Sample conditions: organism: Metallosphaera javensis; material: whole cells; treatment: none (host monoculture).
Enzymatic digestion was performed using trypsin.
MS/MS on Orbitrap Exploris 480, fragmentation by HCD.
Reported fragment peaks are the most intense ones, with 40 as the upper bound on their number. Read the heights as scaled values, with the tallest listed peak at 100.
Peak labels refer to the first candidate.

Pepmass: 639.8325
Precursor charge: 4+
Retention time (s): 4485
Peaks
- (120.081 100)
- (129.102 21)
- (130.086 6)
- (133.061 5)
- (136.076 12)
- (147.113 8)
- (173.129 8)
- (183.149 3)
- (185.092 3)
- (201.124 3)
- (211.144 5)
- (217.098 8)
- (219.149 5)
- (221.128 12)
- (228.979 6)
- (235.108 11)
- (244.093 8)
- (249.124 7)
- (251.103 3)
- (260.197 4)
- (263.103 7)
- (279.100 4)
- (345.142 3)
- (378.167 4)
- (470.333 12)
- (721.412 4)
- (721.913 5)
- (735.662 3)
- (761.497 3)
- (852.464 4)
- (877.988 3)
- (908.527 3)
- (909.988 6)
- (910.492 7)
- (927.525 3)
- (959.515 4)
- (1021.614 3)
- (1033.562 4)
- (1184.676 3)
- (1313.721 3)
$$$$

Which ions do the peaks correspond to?
120.08 is Imm-F, 129.10 is y1-H2O, 470.33 is y4, 136.08 is Imm-Y, 221.13 is TF-CO internal, 235.11 is a2, 147.11 is y1, 244.09 is DQ internal, 910.49 is y14 2+ isotope, 263.10 is b2, 249.12 is TF internal, 130.09 is y1-NH3, 909.99 is y14 2+, 211.14 is PL internal, 721.91 is y11 2+ isotope, 959.52 is y15 2+, 378.17 is VDY internal, 721.41 is y11 2+, 260.20 is y2, 279.10 is DY internal, 183.15 is PL-CO internal, 761.50 is y6, 908.53 is y7, 877.99 is y14-CH4SO 2+, 927.53 is y15-CH4SO 2+, 1313.72 is y10, 345.14 is DQT internal, 1184.68 is y9, 1021.61 is y8, 251.10 is DY-CO internal

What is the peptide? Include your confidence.
1. FDQTFVDYVKEYLM(+15.99)YKPLIK [near certain, 99%]

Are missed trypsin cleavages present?
1, namely after K10.

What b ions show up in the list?
b2.